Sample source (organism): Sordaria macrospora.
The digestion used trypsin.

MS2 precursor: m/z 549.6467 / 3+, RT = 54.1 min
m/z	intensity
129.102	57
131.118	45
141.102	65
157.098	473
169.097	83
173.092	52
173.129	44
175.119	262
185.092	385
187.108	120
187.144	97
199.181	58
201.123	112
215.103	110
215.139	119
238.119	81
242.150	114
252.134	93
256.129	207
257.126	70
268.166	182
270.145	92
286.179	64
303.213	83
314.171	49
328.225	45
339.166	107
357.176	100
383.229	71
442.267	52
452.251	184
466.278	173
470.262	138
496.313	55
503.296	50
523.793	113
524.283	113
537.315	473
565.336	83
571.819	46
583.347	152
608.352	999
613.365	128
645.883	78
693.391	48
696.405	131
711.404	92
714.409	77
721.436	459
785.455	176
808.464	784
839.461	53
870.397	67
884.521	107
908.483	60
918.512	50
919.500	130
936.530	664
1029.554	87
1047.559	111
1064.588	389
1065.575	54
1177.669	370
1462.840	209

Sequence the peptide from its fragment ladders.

The neutral mass of the precursor (m/z 549.6467, 3+) is 1645.918 Da.

Starting from water plus a proton (19.018), the y series reads from the C-terminus:
y1 175.119: +156.101 = R
y2 303.213: +128.094 = K
y3 466.278: +163.065 = Y
y4 537.315: +71.037 = A
y5 608.352: +71.037 = A
y6 721.436: +113.084 = L/I
y7 808.464: +87.028 = S
y8 936.530: +128.066 = Q
y9 1064.588: +128.058 = Q
y10 1177.669: +113.081 = L/I
y? 1462.840: +285.171 = a gap (residues unknown)
What is left from the last y ion to MH+: 184.09 = a mass that would fit P + S

b series, read from the N-terminus, beginning at a proton (1.007):
b2 185.092: +184.085 = a mass that would fit P + S
b3 256.129: +71.037 = A
b4 357.176: +101.047 = T
b5 470.262: +113.086 = L/I
b6 583.347: +113.085 = L/I
b7 711.404: +128.057 = Q
b8 839.461: +128.057 = Q

Reading, N- to C-terminus: <184.085>ATLLQQSLAAYKR (unresolved stretches are given as masses). I and L are not distinguished.

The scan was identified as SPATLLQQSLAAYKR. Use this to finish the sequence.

SP weighs 184.085, for the gap of 184.085.
Its calculated mass is 1645.915 Da, and the precursor gives 1645.918.

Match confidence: very high
Peak labels: 141.102 int(PA-CO), 157.098 a2, 169.097 int(PA), 173.092 int(AT), 173.129 int(SL-CO), 175.119 y1, 185.092 b2, 187.144 int(TL-CO), 201.123 int(SL), 215.139 int(TL), 238.119 b3-H2O, 242.150 int(LQ), 252.134 int(PAT-H2O), 256.129 b3, 257.126 int(QQ), 268.166 int(ATL-H2O), 270.145 int(PAT), 286.179 int(ATL), 303.213 y2, 328.225 int(TLL), 339.166 b4-H2O, 357.176 b4, 383.229 int(PATL), 442.267 a5, 452.251 b5-H2O, 466.278 y3, 470.262 b5, 496.313 int(PATLL), 523.793 y9-H2O 2+, 524.283 y9-NH3 2+, 537.315 y4, 565.336 b6-H2O, 583.347 b6, 608.352 y5, 645.883 y11 2+, 693.391 b7-H2O, 696.405 y12 2+, 711.404 b7, 721.436 y6, 808.464 y7, 839.461 b8, 908.483 b9-H2O, 918.512 y8-H2O, 919.500 y8-NH3, 936.530 y8, 1047.559 y9-NH3, 1064.588 y9, 1177.669 y10, 1462.840 y13